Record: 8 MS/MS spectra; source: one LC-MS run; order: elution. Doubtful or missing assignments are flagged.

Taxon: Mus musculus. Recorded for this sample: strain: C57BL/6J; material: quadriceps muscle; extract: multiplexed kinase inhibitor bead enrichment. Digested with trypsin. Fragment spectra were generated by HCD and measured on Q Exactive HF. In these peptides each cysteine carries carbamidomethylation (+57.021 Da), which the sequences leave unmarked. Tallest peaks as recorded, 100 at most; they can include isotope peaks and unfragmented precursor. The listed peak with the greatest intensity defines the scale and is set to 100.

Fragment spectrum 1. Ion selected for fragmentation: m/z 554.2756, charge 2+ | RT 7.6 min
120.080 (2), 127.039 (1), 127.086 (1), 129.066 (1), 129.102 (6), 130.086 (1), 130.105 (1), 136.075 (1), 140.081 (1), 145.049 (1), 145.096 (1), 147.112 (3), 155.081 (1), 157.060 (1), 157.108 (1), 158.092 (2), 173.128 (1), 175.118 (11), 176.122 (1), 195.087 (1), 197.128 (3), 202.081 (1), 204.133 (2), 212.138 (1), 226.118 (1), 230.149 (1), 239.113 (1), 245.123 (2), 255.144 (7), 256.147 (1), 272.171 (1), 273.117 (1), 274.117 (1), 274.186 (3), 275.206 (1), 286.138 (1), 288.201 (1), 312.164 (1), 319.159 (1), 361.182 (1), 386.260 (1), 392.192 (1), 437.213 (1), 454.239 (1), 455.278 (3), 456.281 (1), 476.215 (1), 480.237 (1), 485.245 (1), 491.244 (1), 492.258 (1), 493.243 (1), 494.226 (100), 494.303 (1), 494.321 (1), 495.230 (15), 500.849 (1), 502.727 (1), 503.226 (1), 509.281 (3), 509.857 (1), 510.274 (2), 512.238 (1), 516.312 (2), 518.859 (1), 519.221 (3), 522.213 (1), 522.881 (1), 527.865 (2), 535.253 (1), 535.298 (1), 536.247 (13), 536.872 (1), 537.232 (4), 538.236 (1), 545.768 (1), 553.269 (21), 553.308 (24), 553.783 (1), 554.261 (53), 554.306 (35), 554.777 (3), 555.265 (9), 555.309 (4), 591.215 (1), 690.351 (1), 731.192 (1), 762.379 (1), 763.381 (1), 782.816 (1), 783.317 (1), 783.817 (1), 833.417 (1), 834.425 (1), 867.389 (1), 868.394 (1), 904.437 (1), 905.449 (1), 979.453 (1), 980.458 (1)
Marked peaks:
  147.11 y1 +K
  204.13 y2 +G
  319.16 y3 +D
  763.38 y7
  979.45 y9 +SE
  904.44 b8
  129.10 y1-H2O
  130.09 y1-NH3
  545.77 prec-NH3++
  130.11 y1-H2O iso1
  980.46 y9 iso1
Best match: KSEETTIDGK
Match probability: 0.80
Alternative assignments: NSEIKNSMGK (0.05)

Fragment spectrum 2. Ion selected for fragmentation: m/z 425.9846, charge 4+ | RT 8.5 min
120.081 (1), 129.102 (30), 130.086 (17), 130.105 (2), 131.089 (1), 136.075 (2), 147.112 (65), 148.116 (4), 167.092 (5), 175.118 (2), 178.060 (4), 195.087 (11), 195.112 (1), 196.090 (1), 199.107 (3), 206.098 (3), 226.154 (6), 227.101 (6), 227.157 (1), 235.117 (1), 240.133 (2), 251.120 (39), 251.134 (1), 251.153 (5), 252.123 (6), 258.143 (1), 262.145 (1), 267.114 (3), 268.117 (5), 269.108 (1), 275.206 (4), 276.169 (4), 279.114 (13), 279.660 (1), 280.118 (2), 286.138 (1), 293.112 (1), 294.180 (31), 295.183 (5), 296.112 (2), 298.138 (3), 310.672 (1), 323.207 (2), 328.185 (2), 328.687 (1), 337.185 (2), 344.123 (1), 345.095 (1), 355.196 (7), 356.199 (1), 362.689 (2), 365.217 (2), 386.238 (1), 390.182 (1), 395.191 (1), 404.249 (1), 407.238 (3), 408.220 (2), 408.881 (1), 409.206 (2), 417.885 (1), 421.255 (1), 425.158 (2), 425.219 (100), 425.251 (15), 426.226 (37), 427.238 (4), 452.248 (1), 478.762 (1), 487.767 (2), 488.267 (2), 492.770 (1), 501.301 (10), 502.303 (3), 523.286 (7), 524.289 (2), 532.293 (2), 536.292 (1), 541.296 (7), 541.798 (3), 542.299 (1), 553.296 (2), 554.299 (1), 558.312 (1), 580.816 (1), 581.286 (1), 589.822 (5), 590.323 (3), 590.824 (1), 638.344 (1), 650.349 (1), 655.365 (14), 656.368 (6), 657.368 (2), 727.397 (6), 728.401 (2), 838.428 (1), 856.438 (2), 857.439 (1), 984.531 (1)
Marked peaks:
  147.11 y1 +K
  275.21 y2 +K
  404.25 y3 +E
  501.30 y4 +P
  251.15 y4++
  727.40 y6 +PE
  856.44 y7 +E
  984.53 y8 +K
  492.77 y8++
  541.30 y9++ +P
  589.82 y10++ +P
  638.34 y11++ +P
  226.15 b2 +KP
  355.20 b3 +E
  523.29 b5 +AP
  262.15 b5++
  310.67 b6++ +P
  487.77 b9++ +PKE
  536.29 b10++ +P
  129.10 y1-H2O
  130.09 y1-NH3
  386.24 y3-H2O
  838.43 y7-H2O
  532.29 y9-H2O++
  580.82 y10-H2O++
  337.19 b3-H2O
  408.22 b4-H2O
  409.21 b4-NH3
  478.76 b9-H2O++
  195.11 int PP
  199.11 int PE-CO
  227.10 int PE
  240.13 int KE-H2O
  258.14 int KE
  298.14 int PEA
  323.21 int PPK
  395.19 int PEAP
  452.25 int PPKE
  581.29 int PKEPE
  130.11 y1-H2O iso1
  131.09 y1-NH3 iso1
  148.12 y1 iso1
  227.16 b2 iso1
  356.20 b3 iso1
  488.27 b9++ iso1
  502.30 y4 iso1
  524.29 b5 iso1
  541.80 y9++ iso1
  542.30 y9++ iso2
  590.32 y10++ iso1
  590.82 y10++ iso2
  728.40 y6 iso1
  857.44 y7 iso1
Best match: KPEAPPPKEPEPEKK
Match probability: 0.99
Alternative assignments: none found

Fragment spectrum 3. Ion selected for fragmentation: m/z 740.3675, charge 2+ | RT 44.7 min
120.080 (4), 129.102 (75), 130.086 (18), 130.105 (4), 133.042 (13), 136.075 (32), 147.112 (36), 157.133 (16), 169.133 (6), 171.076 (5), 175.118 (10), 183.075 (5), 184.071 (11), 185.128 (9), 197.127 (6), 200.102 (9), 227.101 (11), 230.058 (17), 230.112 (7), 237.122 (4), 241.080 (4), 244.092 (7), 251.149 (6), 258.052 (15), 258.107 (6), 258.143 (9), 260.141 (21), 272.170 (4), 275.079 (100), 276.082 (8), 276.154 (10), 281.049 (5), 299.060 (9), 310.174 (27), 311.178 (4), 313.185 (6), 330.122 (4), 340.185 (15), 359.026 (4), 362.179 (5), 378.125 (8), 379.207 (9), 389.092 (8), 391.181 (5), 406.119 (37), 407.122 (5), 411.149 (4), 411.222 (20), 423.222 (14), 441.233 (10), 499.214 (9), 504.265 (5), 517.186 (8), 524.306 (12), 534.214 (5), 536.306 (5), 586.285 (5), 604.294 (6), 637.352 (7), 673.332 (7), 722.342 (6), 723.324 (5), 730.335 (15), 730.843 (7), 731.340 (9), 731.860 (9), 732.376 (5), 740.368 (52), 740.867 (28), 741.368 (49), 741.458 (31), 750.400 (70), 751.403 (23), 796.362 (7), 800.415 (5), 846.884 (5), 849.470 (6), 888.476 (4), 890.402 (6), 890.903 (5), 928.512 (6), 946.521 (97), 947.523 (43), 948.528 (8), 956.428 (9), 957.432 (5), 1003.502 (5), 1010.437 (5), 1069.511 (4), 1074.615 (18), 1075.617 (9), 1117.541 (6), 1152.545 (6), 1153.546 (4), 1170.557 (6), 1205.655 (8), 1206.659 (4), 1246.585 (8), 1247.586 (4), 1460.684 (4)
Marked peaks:
  147.11 y1 +K
  310.17 y2 +Y
  411.22 y3 +T
  524.31 y4 +L
  750.40 y6 +PE
  849.47 y7 +V
  946.52 y8 +P
  1074.62 y9 +K
  1205.66 y10 +M
  275.08 b2 +CN
  406.12 b3 +M
  534.21 b4 +K
  730.34 b6 +PV
  956.43 b8 +PE
  1069.51 b9 +L
  1170.56 b10 +T
  129.10 y1-H2O
  130.09 y1-NH3
  928.51 y8-H2O
  258.05 b2-NH3
  389.09 b3-NH3
  517.19 b4-NH3
  1152.55 b10-H2O
  133.04 a1
  378.13 a3
  731.86 prec-NH3++
  740.37 prec++
  169.13 int PV-CO
  197.13 int PV
  227.10 int PE
  260.14 int MK
  340.19 int PEL
  423.22 int PVPE
  441.23 int PELT
  536.31 int PVPEL
  604.29 int PELTY
  637.35 int PVPELT
  136.08 imm(Y)
  130.11 y1-H2O iso1
  276.08 b2 iso1
  311.18 y2 iso1
  407.12 b3 iso1
  731.34 b6 iso1
  740.87 prec++ iso1
  741.37 prec++ iso2
  751.40 y6 iso1
  947.52 y8 iso1
  948.53 y8 iso2
  957.43 b8 iso1
  1075.62 y9 iso1
  1153.55 b10-H2O iso1
  1206.66 y10 iso1
Best match: CNMKPVPELTYK
Match probability: 0.99
Alternative assignments: none found
Probable second peptide in the scan: LAQESTMDVENDKQQLDEK (3+, m/z 741.01): b2 185.13, y2 276.15, b3 313.19, y3 391.18, y4 504.27, y7 888.48, y8 1003.50, y9 1117.54, y10 1246.59, y12 1460.68

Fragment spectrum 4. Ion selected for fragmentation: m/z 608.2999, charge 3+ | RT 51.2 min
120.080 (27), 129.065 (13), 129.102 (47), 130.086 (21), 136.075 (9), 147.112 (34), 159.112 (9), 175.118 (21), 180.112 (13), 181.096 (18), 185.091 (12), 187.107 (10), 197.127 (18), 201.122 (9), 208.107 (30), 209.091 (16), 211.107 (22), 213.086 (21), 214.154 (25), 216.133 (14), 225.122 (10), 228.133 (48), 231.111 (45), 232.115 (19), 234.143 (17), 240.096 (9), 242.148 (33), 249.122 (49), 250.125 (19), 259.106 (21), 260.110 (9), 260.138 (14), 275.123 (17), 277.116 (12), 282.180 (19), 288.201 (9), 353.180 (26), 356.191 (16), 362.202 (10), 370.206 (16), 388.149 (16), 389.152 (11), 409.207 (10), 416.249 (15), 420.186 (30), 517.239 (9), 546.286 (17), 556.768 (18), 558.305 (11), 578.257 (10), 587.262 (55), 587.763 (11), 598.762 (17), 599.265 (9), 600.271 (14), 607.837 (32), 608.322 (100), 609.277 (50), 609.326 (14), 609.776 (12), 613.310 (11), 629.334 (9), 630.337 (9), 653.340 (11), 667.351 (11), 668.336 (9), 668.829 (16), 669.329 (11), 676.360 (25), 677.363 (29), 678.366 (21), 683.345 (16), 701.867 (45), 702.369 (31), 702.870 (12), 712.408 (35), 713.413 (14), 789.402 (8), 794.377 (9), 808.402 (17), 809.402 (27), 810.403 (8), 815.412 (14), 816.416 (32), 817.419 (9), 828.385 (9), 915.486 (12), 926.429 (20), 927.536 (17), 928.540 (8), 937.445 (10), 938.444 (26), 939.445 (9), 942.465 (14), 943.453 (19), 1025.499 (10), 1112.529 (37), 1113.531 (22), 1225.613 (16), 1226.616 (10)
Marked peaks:
  147.11 y1 +K
  416.25 y4 +PTA
  667.35 y6 +HN
  653.34 y12++
  701.87 y13++ +P
  209.09 b2 +(pyro)-QP
  129.10 y1-H2O
  130.09 y1-NH3
  201.12 y2-NH3
  794.38 b15-H2O++
  181.10 a2
  702.37 y13++ iso1
  702.87 y13++ iso2
Best match: (pyro)-QPPDPPVDVEVHNPTAK
Match probability: 0.90
Alternative assignments: none found
Probable second peptide in the scan: VQQLQISVDQHGDNLK (3+, m/z 607.98): b2 228.13, b3 356.19, y5 546.29, y6 683.35, y8 926.43, y9 1025.50, y10 1112.53, y11 1225.61

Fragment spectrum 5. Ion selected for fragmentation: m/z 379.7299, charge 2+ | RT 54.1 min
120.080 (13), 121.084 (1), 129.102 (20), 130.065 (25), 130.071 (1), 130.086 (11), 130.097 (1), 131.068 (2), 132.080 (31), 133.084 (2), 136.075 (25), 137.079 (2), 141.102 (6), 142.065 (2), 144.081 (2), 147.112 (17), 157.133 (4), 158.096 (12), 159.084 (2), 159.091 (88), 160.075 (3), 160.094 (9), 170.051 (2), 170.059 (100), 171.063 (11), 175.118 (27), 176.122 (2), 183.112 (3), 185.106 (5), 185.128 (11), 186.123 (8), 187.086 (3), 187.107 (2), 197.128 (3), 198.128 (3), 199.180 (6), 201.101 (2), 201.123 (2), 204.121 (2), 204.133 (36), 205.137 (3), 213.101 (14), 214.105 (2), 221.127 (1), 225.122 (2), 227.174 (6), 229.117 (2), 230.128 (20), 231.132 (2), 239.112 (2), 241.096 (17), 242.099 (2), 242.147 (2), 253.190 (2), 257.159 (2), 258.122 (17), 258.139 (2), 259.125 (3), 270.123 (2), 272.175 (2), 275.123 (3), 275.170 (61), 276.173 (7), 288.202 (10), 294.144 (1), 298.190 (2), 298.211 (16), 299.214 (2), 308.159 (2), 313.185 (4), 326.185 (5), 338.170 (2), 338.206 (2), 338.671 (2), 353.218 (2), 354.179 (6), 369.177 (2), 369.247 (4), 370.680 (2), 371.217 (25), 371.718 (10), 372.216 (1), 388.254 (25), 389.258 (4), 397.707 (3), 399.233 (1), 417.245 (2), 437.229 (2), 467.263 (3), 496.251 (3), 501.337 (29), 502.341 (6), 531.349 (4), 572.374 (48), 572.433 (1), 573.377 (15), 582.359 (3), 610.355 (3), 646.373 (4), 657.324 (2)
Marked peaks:
  147.11 y1 +K
  204.13 y2 +G
  275.17 y3 +A
  388.25 y4 +I
  501.34 y5 +L
  572.37 y6 +A
  258.12 b2 +WA
  129.10 y1-H2O
  130.09 y1-NH3
  186.12 y2-H2O
  187.11 y2-NH3
  257.16 y3-H2O
  230.13 a2
  371.22 prec-NH3++
  157.13 int AL-CO
  185.13 int AL
  199.18 int LI-CO
  227.17 int LI
  242.15 int IAG
  298.21 int ALI
  369.25 int ALIA
  159.09 imm(W)
  160.09 imm(W) iso1
  205.14 y2 iso1
  231.13 a2 iso1
  259.13 b2 iso1
  276.17 y3 iso1
  299.21 int ALI iso1
  371.72 prec-NH3++ iso1
  372.22 prec-NH3++ iso2
  389.26 y4 iso1
  502.34 y5 iso1
  573.38 y6 iso1
Best match: WALIAGK
Match probability: 0.99
Alternative assignments: none found

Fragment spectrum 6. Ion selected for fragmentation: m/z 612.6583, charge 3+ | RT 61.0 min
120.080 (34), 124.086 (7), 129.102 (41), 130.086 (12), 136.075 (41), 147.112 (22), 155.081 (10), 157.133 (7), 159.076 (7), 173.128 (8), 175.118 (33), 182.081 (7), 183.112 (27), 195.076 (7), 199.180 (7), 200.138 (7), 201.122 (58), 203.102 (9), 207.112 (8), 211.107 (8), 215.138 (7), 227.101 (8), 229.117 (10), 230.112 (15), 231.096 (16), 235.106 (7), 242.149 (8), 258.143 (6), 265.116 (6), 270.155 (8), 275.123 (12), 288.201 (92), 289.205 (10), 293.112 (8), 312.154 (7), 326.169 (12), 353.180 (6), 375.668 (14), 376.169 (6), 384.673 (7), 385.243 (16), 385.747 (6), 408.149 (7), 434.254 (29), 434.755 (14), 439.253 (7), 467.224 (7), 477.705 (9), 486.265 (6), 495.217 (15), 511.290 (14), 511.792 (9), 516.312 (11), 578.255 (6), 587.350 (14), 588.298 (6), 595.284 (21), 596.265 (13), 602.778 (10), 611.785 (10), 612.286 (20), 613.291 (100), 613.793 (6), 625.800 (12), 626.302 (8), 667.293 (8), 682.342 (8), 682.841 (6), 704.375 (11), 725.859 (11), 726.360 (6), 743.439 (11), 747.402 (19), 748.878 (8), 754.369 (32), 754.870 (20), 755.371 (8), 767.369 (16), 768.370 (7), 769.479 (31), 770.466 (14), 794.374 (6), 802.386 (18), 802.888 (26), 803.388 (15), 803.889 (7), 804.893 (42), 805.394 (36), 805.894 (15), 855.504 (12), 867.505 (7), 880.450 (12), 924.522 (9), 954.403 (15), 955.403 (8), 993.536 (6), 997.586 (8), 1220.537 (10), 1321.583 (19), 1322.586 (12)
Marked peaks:
  147.11 y1 +K
  769.48 y7
  385.24 y7++
  997.59 y9 +DL
  275.12 b2 +HH
  667.29 b5 +YTQ
  384.67 b6++ +T
  954.40 b8 +AD
  477.71 b8++
  129.10 y1-H2O
  130.09 y1-NH3
  200.14 y2-H2O
  201.12 y2-NH3
  375.67 b6-H2O++
  326.17 int DLP
  439.25 int LPEV
  136.08 imm(Y)
  376.17 b6-H2O++ iso1
  385.75 y7++ iso1
  955.40 b8 iso1
Best match: HHYTQTADLPEVLLAK
Match probability: 0.99
Alternative assignments: none found

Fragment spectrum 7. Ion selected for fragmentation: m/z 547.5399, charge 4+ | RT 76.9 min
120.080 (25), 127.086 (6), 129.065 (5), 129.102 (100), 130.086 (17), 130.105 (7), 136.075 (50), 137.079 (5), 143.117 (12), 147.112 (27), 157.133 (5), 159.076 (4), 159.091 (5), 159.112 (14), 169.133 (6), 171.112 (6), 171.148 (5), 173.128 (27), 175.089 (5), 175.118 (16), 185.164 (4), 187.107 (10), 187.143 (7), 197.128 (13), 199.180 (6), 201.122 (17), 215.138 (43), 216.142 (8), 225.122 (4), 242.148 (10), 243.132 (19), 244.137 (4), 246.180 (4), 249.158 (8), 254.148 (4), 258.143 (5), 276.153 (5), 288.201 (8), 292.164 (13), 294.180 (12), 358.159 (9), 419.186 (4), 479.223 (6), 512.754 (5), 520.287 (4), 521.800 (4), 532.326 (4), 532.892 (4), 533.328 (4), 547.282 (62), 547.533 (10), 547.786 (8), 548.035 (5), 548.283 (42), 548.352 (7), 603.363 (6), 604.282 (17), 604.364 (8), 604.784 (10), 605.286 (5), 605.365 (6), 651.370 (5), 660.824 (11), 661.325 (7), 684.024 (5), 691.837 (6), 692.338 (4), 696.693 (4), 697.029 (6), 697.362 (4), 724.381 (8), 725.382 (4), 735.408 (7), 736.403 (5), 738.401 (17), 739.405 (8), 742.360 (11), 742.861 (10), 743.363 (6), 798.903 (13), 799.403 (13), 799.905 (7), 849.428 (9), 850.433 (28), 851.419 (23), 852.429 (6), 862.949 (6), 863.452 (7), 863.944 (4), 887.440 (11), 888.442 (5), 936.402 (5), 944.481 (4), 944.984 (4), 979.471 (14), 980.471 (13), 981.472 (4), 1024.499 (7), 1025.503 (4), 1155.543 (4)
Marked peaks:
  147.11 y1 +K
  294.18 y2 +F
  724.38 y6
  887.44 y7 +Y
  1024.50 y8 +H
  512.75 y8++
  1155.54 y9 +M
  691.84 y12++ +GAV
  742.36 y13++ +T
  798.90 y14++ +L
  862.95 y15++ +K
  944.48 y16++ +Y
  696.69 y18+++ +SI
  187.11 b2 +VS
  129.10 y1-H2O
  130.09 y1-NH3
  159.11 a2
  120.08 imm(F)
  136.08 imm(Y)
  130.11 y1-H2O iso1
  137.08 imm(Y) iso1
  692.34 y12++ iso1
  697.03 y18+++ iso1
  697.36 y18+++ iso2
  725.38 y6 iso1
  742.86 y13++ iso1
  743.36 y13++ iso2
  799.40 y14++ iso1
  799.91 y14++ iso2
  863.45 y15++ iso1
  888.44 y7 iso1
  944.98 y16++ iso1
  1025.50 y8 iso1
Best match: VSIYKLTGAVMHYGNMKFK
Match probability: 0.99
Alternative assignments: none found

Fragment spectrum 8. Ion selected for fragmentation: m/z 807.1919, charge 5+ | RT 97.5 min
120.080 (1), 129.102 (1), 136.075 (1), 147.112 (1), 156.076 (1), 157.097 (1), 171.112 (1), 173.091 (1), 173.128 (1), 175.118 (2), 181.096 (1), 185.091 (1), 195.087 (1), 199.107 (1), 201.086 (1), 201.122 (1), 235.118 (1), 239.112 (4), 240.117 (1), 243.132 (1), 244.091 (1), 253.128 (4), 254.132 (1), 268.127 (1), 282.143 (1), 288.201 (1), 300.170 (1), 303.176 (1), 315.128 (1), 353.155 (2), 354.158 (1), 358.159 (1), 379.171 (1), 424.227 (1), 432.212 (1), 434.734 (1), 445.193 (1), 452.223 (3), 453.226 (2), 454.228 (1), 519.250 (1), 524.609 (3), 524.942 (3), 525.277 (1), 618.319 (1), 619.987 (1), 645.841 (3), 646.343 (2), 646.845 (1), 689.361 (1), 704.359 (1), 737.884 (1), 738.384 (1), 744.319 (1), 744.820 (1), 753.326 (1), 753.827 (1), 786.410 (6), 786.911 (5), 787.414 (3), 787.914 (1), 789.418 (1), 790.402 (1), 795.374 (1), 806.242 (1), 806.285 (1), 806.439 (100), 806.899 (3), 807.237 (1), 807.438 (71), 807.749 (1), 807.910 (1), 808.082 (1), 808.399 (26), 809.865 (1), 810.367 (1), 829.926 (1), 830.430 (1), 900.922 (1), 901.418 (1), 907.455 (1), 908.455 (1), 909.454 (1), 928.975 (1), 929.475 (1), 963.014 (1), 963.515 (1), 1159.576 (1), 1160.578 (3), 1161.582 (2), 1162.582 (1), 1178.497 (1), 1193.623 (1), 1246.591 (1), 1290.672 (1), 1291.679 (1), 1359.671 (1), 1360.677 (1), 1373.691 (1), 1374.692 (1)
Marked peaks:
  175.12 y1 +R
  303.18 y3 +AG
  519.25 y5 +TD
  618.32 y6 +V
  434.73 y8++ +LH
  1193.62 y11 +PLD
  1290.67 y12 +P
  645.84 y12++
  689.36 y13++ +S
  737.88 y14++ +P
  786.41 y15++ +P
  524.61 y15+++
  829.93 y16++ +S
  928.98 y18++ +PT
  201.09 b2 +AE
  315.13 b3 +N
  1178.50 b12
  753.33 b15++ +PTE
  809.87 b16++ +I
  744.32 b15-H2O++
  900.92 b18-H2O++
  173.09 a2
  244.09 int DAG
  282.14 int SPP
  358.16 int IED
  379.17 int GHPS
  445.19 int SIED
  524.94 y15+++ iso1
  525.28 y15+++ iso2
  646.34 y12++ iso1
  646.85 y12++ iso2
  738.38 y14++ iso1
  744.82 b15-H2O++ iso1
  753.83 b15++ iso1
  786.91 y15++ iso1
  787.41 y15++ iso2
  787.91 y15++ iso3
  810.37 b16++ iso1
  830.43 y16++ iso1
  901.42 b18-H2O++ iso1
  929.48 y18++ iso1
  1291.68 y12 iso1
Best match: AENEAGVGHPSEPTEILSIEDPTSPPSPPLDLHVTDAGR
Match probability: 0.99
Alternative assignments: none found